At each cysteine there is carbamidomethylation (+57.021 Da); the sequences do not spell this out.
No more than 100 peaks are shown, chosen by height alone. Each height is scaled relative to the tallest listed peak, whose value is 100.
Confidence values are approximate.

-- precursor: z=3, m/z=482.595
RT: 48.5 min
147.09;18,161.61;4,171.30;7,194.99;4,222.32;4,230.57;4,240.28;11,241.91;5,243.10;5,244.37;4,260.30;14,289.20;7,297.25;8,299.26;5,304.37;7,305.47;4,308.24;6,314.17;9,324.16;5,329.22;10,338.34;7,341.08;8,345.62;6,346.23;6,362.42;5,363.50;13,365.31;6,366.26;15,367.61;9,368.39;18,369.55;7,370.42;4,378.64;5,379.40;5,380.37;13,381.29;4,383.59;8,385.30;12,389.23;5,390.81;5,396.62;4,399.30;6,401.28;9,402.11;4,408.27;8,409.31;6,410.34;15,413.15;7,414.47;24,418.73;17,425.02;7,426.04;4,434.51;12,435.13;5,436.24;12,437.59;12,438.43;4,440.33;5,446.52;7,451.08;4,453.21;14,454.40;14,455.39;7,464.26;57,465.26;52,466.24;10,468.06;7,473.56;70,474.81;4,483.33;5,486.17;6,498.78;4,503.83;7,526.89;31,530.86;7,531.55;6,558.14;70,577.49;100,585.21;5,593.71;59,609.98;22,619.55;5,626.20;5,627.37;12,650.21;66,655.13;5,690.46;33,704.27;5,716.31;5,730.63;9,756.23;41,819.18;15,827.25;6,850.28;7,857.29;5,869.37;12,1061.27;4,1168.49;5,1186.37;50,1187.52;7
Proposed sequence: AGNAALEEIVM(+15.99)ALK
ID confidence: high, 99%
Other candidates: none close
Theoretical neutral mass: 1444.7596 Da
Matched intensity: 39%
Backbone bonds with an ion: 8 of 13
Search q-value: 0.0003
Observed mass: 1444.763 Da
Order not shown by the fragments: A1-A5, V10-M11
Identified fragments: 147.09 (y1); 260.30 (y2); 385.30 (b5); 401.28 (y7-H2O²⁺); 410.34 (y7²⁺); 474.81 (y8²⁺); 558.14 (b11²⁺); 577.49 (y5); 593.71 (b12²⁺); 627.37 (b7); 650.21 (b13²⁺); 690.46 (y6); 756.23 (b8); 869.37 (b9); 1186.37 (b12); 1187.52 (b12+i)

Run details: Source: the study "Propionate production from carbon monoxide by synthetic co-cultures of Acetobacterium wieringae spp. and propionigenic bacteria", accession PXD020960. Organisms in this study: Acetobacterium wieringae and Anaerotignum neopropionicum DSM 3847. Sample conditions: strain: Acetobacterium wieringae strain JM + Anaerotignum neopropionicum DSM 3847; material: cell pellet; treatment: carbon monoxide with 20 mM acetate; medium: basal medium with 1 mM formate, 0.1 g/L yeast extract, 20 mM acetate, CO/N2/CO2 (50:30:20) headspace; time: day 4; extract: SDS lysate, in-gel trypsin digest; fraction: gel slice 1. Proteins were proteolysed with trypsin. Acquisition details: instrument LTQ Orbitrap, fragmentation CID. Fragment m/z values are accurate only to about 0.5.